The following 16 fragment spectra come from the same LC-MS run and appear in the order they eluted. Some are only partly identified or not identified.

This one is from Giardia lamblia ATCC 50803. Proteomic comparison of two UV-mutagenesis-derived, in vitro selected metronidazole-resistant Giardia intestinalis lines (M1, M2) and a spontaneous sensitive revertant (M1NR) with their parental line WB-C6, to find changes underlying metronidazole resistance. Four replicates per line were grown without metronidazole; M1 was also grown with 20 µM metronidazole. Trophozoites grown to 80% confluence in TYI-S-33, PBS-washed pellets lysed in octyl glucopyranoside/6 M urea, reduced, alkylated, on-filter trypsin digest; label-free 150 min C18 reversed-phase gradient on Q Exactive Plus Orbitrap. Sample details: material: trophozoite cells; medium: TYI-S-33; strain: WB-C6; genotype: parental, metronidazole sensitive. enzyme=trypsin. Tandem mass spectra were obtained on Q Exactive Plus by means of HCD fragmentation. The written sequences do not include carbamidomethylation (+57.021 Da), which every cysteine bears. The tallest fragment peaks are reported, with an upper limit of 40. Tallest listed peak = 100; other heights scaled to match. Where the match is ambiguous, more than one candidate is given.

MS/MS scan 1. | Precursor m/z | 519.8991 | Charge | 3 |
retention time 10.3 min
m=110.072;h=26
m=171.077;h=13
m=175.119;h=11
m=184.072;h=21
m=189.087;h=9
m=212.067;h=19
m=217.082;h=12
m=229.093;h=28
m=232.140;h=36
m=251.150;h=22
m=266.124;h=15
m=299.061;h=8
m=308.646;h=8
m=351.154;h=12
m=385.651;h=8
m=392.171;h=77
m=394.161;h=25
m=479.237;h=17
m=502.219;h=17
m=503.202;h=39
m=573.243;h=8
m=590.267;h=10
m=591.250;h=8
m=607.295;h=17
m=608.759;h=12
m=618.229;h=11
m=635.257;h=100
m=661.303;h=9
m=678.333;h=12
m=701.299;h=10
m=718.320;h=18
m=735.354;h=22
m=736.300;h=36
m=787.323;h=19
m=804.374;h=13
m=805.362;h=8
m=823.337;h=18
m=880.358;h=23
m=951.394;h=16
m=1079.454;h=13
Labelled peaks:
  110.072 imm H
  171.077 ST-H2O internal
  175.119 y(1)
  189.087 ST internal
  212.067 b(2)-NH3
  217.082 TD internal
  229.093 b(2)
  232.140 y(2)
  251.150 LH internal
  266.124 HQ internal
  392.171 y(3)
  479.237 b(4)
  502.219 y(4)-H2O
  503.202 y(4)-NH3
  590.267 b(5)-NH3
  607.295 b(5)
  608.759 y(11)²⁺
  618.229 y(5)-NH3
  635.257 y(5)
  661.303 b(6)-NH3
  678.333 b(6)
  718.320 b(7)-NH3
  735.354 b(7)
  736.300 y(6)
  804.374 b(8)-H2O
  805.362 b(8)-NH3
  823.337 y(7)
  880.358 y(8)
  951.394 y(9)
  1079.454 y(10)
Top hit: NNLHQAGSTDQCGR, 99%

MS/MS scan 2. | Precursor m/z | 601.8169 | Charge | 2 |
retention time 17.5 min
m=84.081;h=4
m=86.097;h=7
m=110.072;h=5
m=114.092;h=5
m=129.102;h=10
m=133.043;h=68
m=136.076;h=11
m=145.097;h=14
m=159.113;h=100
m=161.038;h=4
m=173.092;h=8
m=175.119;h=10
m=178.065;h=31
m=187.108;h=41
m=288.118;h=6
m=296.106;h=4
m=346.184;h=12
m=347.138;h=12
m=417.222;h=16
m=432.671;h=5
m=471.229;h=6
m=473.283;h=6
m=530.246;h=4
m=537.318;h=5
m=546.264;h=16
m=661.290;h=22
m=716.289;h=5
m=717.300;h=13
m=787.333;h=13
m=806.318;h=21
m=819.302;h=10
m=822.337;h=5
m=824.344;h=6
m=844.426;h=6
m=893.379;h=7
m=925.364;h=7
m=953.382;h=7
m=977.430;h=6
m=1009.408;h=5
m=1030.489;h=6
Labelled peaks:
  84.081 imm K-NH3
  86.097 imm L/I
  110.072 imm H
  129.102 y(1)-H2O
  288.118 b(3)
  537.318 y(5)
Top hit: DATGIHAPGHVK, 60%

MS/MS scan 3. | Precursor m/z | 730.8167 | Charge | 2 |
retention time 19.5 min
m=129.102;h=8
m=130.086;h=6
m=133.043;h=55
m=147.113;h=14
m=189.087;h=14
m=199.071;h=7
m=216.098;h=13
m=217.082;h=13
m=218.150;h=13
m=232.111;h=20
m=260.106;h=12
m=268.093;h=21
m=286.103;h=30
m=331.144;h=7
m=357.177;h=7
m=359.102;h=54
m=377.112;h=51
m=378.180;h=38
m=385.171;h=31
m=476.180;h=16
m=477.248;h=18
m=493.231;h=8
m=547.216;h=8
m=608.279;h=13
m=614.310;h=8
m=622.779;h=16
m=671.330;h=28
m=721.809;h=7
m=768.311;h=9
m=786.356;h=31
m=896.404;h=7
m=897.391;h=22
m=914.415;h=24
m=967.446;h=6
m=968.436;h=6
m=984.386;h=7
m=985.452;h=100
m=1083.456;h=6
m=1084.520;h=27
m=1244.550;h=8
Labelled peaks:
  129.102 y(1)-H2O
  130.086 y(1)-NH3
  133.043 imm C(cam)
  147.113 y(1)
  189.087 a(2)
  199.071 b(2)-H2O
  217.082 b(2)
  218.150 y(2)
  232.111 CV-CO internal
  260.106 CV internal
  331.144 CVA internal
  359.102 b(3)-H2O
  377.112 b(3)
  378.180 y(3)
  385.171 y(7)-NH3²⁺
  476.180 b(4)
  477.248 y(4)
  493.231 y(9)²⁺
  547.216 b(5)
  614.310 y(5)
  622.779 y(11)²⁺
  671.330 y(6)
  721.809 prec-H2O²⁺
  786.356 y(7)
  896.404 y(8)-H2O
  897.391 y(8)-NH3
  914.415 y(8)
  967.446 y(9)-H2O
  984.386 b(9)
  985.452 y(9)
  1083.456 b(10)
  1084.520 y(10)
  1244.550 y(11)
Top hit: DTCVAQDGHVCAK, 99%

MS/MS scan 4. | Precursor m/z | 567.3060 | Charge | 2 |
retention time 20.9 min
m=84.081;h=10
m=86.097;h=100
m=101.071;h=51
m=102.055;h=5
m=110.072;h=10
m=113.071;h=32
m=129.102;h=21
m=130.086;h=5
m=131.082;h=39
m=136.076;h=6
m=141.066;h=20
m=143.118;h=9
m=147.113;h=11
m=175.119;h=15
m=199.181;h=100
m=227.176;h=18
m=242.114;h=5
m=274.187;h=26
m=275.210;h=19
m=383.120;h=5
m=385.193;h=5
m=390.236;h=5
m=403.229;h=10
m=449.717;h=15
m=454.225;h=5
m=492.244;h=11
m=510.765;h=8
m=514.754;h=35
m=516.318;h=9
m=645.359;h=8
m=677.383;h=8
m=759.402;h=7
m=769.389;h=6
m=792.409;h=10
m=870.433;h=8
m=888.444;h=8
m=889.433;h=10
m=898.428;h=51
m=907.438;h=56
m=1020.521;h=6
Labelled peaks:
  84.081 imm K-NH3
  86.097 imm L/I
  129.102 y(1)-H2O
  130.086 y(1)-NH3
  147.113 y(1)
  199.181 a(2)
  227.176 b(2)
  275.210 y(2)
  390.236 y(3)
  454.225 y(8)²⁺
  510.765 y(9)²⁺
  677.383 y(6)
  792.409 y(7)
  889.433 y(8)-H2O
  907.438 y(8)
  1020.521 y(9)
Top hit: LIDDSTVDKK, 99%

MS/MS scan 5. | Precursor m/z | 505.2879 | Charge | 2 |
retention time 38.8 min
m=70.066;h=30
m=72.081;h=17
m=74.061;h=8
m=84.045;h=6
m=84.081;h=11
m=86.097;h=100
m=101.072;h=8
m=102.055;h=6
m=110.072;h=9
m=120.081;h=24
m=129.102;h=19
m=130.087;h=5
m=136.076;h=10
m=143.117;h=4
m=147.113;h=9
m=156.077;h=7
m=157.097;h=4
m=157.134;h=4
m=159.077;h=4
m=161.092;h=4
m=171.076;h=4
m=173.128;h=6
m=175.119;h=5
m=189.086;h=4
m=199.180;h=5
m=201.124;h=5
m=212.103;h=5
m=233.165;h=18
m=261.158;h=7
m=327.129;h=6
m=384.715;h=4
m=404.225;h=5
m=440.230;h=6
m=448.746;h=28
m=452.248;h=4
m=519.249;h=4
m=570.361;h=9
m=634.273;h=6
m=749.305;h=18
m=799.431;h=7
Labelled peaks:
  70.066 imm P
  72.081 imm V
  84.081 imm K-NH3
  86.097 imm L/I
  129.102 y(1)-H2O
  130.087 y(1)-NH3
  147.113 y(1)
  212.103 PN internal
  261.158 y(2)
  327.129 PND internal
  440.230 y(8)-NH3²⁺
  448.746 y(8)²⁺
  570.361 y(5)
  799.431 y(7)
Top hit: IPNDPVLNK, 99%

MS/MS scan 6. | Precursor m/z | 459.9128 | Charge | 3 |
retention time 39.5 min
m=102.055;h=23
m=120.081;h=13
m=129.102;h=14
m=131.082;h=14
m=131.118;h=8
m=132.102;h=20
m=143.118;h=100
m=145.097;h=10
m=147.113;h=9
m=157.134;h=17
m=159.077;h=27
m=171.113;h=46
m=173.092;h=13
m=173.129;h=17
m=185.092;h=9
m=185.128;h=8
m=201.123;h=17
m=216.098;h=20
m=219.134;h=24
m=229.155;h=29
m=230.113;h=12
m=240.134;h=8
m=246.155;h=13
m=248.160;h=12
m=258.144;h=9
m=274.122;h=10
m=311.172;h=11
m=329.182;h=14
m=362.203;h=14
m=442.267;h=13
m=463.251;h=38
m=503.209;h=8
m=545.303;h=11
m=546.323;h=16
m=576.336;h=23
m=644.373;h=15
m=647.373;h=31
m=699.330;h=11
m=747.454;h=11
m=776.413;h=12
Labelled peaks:
  102.055 imm E
  129.102 y(1)-H2O
  131.082 SA-CO internal
  143.118 a(2)
  147.113 y(1)
  157.134 AL-CO internal
  159.077 SA internal
  171.113 b(2)
  173.092 y(3)-NH3²⁺
  185.128 AL internal
  216.098 TN internal
  230.113 SAA internal
  240.134 b(3)-H2O
  248.160 y(2)
  258.144 b(3)
  311.172 b(4)-H2O
  329.182 b(4)
  362.203 y(3)
  463.251 y(4)
  576.336 y(5)
  647.373 y(6)
  776.413 y(7)
Top hit: AVSAATTEALTNTK, 75%; else TVGAATTEALTNTK, 15%
More than one peptide fits the precursor and some of the fragments.

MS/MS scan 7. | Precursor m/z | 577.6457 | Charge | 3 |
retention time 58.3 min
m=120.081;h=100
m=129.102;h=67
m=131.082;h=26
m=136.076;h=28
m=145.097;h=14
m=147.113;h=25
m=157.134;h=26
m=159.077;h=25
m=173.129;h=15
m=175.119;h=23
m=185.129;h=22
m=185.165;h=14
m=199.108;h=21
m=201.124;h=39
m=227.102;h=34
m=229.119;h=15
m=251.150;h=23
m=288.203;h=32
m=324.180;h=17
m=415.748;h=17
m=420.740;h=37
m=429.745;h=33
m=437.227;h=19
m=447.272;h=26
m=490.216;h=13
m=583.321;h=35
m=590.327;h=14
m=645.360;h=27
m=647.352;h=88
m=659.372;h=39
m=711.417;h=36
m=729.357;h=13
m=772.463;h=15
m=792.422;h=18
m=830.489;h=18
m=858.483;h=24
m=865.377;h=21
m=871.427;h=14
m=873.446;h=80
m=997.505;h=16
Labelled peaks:
  120.081 imm F
  175.119 y(1)
  199.108 PE-CO internal
  201.124 EV-CO internal
  227.102 PE internal
  229.119 EV internal
  324.180 y(5)²⁺
  420.740 b(7)-H2O²⁺
  429.745 b(7)²⁺
  437.227 y(7)²⁺
  583.321 b(5)
  647.352 y(5)
  711.417 b(6)
  830.489 a(7)
  858.483 b(7)
  873.446 y(7)
Top hit: RLPSEKFPEPEVFR, 90%

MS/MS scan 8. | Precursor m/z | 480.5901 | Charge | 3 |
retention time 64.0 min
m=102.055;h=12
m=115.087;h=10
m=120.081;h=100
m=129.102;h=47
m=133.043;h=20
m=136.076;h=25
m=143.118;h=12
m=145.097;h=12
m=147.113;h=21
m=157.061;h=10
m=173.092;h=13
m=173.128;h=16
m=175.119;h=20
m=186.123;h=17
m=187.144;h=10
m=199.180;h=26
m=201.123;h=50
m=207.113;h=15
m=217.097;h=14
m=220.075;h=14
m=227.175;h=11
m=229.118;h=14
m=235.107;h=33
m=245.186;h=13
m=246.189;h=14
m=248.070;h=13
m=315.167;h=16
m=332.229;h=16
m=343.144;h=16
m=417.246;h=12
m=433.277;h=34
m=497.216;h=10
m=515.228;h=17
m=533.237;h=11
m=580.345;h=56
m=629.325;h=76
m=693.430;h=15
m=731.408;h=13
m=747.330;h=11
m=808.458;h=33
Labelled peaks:
  120.081 imm F
  129.102 y(1)-H2O
  133.043 a(1)
  145.097 TA-CO internal
  147.113 y(1)
  173.092 TA internal
  173.128 SI-CO internal
  186.123 GK internal
  201.123 SI internal
  220.075 a(2)
  229.118 DI internal
  248.070 b(2)
  332.229 y(3)
  343.144 b(3)-H2O
  433.277 y(4)
  515.228 b(5)-H2O
  533.237 b(5)
  580.345 y(5)
  693.430 y(6)
  747.330 b(7)
  808.458 y(7)
Top hit: CSITAVDIFTGKK, 99%

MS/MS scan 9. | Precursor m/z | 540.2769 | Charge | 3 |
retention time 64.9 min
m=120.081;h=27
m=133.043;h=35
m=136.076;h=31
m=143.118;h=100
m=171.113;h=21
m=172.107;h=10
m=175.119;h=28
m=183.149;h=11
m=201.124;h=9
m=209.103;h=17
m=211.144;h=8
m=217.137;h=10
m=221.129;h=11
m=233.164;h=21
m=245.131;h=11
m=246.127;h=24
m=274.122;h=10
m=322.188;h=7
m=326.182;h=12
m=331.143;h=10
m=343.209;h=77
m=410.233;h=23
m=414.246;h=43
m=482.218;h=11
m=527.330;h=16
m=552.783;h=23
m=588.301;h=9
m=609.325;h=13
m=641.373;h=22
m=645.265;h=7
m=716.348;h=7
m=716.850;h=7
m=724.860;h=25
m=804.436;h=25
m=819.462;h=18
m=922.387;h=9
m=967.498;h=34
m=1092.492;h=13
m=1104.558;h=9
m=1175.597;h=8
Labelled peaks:
  133.043 imm C(cam)
  136.076 imm Y
  143.118 a(2)
  171.113 b(2)
  172.107 y(3)²⁺
  175.119 y(1)
  209.103 AH internal
  246.127 LC-CO internal
  274.122 LC internal
  322.188 IAH internal
  326.182 y(3)-NH3
  331.143 b(3)
  343.209 y(3)
  414.246 y(4)
  482.218 CIAH internal
  527.330 y(5)
  552.783 y(9)²⁺
  588.301 y(10)²⁺
  641.373 y(6)
  716.348 y(12)-NH3²⁺
  716.850 y(12)-NH3²⁺ M+1
  724.860 y(12)²⁺
  804.436 y(7)
  967.498 y(8)
  1092.492 b(9)
  1104.558 y(9)
  1175.597 y(10)
Top hit: GLCIAHYYNLAPAR, 99%

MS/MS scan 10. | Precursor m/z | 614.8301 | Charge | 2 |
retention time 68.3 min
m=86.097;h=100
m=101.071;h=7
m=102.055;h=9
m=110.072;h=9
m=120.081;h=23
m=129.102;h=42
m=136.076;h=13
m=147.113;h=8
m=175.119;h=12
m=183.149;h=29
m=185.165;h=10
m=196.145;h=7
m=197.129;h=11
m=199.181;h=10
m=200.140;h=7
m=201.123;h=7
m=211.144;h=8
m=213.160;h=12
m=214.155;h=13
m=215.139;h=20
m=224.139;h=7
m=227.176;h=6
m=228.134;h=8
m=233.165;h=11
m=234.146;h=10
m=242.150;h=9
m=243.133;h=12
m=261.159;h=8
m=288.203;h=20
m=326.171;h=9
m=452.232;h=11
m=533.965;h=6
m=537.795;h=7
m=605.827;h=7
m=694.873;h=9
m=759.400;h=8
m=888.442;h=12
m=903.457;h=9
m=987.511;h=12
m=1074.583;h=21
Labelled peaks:
  86.097 imm L/I
  101.071 a(1)
  102.055 imm E
  175.119 y(1)
  214.155 a(2)
  224.139 b(2)-H2O
  242.150 b(2)
  288.203 y(2)
  605.827 prec-H2O²⁺
  759.400 y(6)
  888.442 y(7)
  987.511 y(8)
Top hit: QLVEELNDLR, 99%

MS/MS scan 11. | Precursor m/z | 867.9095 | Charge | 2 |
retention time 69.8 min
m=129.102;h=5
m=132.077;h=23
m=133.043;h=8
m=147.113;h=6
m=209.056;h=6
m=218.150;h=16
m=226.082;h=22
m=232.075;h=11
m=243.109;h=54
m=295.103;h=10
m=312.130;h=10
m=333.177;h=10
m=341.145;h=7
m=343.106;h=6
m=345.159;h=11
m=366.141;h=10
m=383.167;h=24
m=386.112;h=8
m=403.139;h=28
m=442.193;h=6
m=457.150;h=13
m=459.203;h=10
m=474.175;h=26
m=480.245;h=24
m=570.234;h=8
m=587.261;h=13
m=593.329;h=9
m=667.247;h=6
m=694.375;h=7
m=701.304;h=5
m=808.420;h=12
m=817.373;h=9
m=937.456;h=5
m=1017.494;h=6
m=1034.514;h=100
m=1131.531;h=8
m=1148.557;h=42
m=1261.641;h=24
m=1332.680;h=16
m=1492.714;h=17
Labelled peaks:
  129.102 y(1)-H2O
  133.043 imm C(cam)
  147.113 y(1)
  218.150 y(2)
  226.082 b(2)-NH3
  232.075 CA internal
  243.109 b(2)
  333.177 y(3)
  341.145 NPE internal
  345.159 CAL internal
  386.112 b(3)-NH3
  403.139 b(3)
  442.193 PENT internal
  457.150 b(4)-NH3
  459.203 CALN internal
  474.175 b(4)
  480.245 y(4)
  570.234 b(5)-NH3
  587.261 b(5)
  593.329 y(5)
  694.375 y(6)
  701.304 b(6)
  808.420 y(7)
  937.456 y(8)
  1017.494 y(9)-NH3
  1034.514 y(9)
  1131.531 y(10)-NH3
  1148.557 y(10)
  1261.641 y(11)
  1332.680 y(12)
  1492.714 y(13)
Top hit: NQCALNPENTIFDAK, 99%

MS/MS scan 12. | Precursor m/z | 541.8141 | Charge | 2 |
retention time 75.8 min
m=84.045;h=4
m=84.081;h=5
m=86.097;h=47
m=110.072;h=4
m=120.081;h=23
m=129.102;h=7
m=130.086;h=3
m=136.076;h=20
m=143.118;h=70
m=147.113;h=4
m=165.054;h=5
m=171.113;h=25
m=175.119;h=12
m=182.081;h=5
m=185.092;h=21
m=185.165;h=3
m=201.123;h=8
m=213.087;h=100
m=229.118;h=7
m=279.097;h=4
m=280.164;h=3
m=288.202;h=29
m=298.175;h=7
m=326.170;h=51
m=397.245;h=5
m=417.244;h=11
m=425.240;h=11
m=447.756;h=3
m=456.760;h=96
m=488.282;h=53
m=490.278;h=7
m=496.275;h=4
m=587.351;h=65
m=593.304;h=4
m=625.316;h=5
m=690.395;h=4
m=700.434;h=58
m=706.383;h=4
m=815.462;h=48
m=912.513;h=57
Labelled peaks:
  84.045 imm E-H2O
  86.097 imm L/I
  143.118 a(2)
  171.113 b(2)
  175.119 y(1)
  185.092 PD-CO internal
  201.123 DI-CO internal
  213.087 PD internal
  229.118 DI internal
  288.202 y(2)
  326.170 PDI internal
  417.244 y(3)
  425.240 VPDI internal
  447.756 y(8)-H2O²⁺
  456.760 y(8)²⁺
  488.282 y(4)
  496.275 b(5)
  587.351 y(5)
  625.316 PDIVAE internal
  700.434 y(6)
  815.462 y(7)
  912.513 y(8)
Top hit: AVPDIVAELR, 99%

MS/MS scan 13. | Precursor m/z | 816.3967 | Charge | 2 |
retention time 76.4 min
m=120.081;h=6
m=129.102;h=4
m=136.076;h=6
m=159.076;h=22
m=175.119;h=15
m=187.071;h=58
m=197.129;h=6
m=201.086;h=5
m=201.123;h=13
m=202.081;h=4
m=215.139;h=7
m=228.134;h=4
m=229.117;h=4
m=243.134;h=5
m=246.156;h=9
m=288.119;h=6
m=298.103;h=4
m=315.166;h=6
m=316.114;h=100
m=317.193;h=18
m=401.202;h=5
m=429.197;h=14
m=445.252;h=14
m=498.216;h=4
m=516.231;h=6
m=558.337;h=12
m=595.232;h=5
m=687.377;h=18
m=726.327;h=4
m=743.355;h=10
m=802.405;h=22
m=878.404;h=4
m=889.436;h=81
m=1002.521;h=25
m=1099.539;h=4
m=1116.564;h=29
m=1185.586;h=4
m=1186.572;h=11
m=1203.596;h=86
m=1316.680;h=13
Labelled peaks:
  159.076 a(2)
  175.119 y(1)
  187.071 b(2)
  201.086 AE internal
  201.123 IS internal
  202.081 SN internal
  215.139 EI-CO internal
  228.134 NL internal
  243.134 EI internal
  246.156 y(2)
  288.119 a(3)
  298.103 b(3)-H2O
  315.166 ISN internal
  316.114 b(3)
  317.193 y(3)
  401.202 a(4)
  429.197 b(4)
  445.252 y(4)
  498.216 b(5)-H2O
  516.231 b(5)
  558.337 y(5)
  687.377 y(6)
  726.327 b(7)-NH3
  743.355 b(7)
  802.405 y(7)
  889.436 y(8)
  1002.521 y(9)
  1099.539 y(10)-NH3
  1116.564 y(10)
  1185.586 y(11)-H2O
  1186.572 y(11)-NH3
  1203.596 y(11)
  1316.680 y(12)
Top hit: DAEISNLSDELQAAR, 99%

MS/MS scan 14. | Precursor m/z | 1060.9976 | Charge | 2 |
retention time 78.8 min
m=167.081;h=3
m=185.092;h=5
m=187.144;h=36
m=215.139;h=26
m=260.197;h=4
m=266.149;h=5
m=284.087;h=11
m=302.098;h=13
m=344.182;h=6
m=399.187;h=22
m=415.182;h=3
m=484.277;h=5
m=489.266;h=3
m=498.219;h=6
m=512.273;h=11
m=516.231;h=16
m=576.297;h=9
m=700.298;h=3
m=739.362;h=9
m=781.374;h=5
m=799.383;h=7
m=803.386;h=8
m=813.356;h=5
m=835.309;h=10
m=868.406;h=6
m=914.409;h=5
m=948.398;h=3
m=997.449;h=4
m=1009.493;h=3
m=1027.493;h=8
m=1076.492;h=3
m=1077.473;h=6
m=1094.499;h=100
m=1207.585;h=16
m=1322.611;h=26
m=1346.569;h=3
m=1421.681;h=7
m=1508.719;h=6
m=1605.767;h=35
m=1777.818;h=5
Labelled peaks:
  167.081 PS-H2O internal
  185.092 PS internal
  187.144 a(2)
  215.139 b(2)
  260.197 y(2)
  284.087 EGD-H2O internal
  302.098 EGD internal
  344.182 b(3)
  399.187 DPSV internal
  415.182 LEGD internal
  489.266 y(4)
  498.219 b(5)-H2O
  512.273 PSVDI internal
  516.231 b(5)
  576.297 y(5)
  739.362 y(6)
  781.374 b(8)-H2O
  799.383 b(8)
  803.386 y(14)²⁺
  868.406 y(7)
  914.409 b(9)
  997.449 y(8)
  1009.493 b(10)-H2O
  1027.493 b(10)
  1076.492 y(9)-H2O
  1077.473 y(9)-NH3
  1094.499 y(9)
  1207.585 y(10)
  1322.611 y(11)
  1421.681 y(12)
  1508.719 y(13)
  1605.767 y(14)
  1777.818 y(16)
Top hit: TLEGDPSVDIPEEYSNDLK, 99%

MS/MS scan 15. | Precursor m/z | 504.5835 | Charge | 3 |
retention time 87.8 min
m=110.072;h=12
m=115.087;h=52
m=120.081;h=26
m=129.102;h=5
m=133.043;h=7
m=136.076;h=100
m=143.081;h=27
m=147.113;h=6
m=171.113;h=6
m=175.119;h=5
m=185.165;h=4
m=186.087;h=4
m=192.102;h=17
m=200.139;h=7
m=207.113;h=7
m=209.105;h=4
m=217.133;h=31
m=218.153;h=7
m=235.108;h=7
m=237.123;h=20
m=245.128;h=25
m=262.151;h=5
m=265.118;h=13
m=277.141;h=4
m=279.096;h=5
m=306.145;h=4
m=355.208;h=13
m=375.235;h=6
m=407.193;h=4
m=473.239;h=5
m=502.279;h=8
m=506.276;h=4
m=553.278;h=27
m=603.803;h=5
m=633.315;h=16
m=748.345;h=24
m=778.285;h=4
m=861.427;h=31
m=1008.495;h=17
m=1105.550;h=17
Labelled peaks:
  110.072 imm H
  115.087 a(2)
  120.081 imm F
  129.102 y(1)-H2O
  136.076 imm Y
  143.081 b(2)
  147.113 y(1)
  200.139 y(2)-H2O
  207.113 AY-CO internal
  209.105 HA internal
  217.133 PF-CO internal
  218.153 y(2)
  235.108 AY internal
  237.123 YT-CO internal
  245.128 PF internal
  265.118 YT internal
  306.145 b(3)
  355.208 y(3)
  407.193 b(4)
  473.239 PFLD internal
  502.279 y(4)
  553.278 y(9)²⁺
  603.803 y(10)²⁺
  633.315 y(5)
  748.345 y(6)
  861.427 y(7)
  1008.495 y(8)
  1105.550 y(9)
Top hit: AAYTPFLDMFHAK, 99%

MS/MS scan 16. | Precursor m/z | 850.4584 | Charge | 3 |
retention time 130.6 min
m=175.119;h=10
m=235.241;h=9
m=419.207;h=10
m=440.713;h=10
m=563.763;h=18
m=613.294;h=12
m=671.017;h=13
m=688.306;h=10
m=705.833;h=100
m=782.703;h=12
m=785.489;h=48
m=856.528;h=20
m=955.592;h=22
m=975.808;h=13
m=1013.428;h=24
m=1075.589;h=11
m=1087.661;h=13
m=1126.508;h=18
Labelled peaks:
  563.763 b(9)²⁺
  613.294 b(10)²⁺
  705.833 b(12)²⁺
  785.489 y(8)
  856.528 y(9)
  955.592 y(10)
  1013.428 b(8)
  1126.508 b(9)
Top hit: HYDLPEEELVNALAVAGIIGNIAK, 90%